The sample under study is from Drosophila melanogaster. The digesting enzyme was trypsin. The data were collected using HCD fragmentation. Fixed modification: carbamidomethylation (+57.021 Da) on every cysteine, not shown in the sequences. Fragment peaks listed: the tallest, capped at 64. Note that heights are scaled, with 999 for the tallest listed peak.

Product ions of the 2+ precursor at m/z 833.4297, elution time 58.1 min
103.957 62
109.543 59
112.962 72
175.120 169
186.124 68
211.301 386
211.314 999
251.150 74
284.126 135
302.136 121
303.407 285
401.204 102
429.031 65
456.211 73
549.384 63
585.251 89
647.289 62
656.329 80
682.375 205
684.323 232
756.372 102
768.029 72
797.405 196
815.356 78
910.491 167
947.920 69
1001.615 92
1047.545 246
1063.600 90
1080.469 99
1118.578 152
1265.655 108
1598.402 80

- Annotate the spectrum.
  {"y1": 175.120, "b3-H2O": 284.126, "b3": 302.136, "b4": 401.204, "y5": 682.375, "b7": 756.372, "y6": 797.405, "y7": 910.491, "y8": 1047.545, "y9": 1118.578, "y10": 1265.655}

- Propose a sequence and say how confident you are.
  ATEVFAHIDKNQHR, almost certain, 99%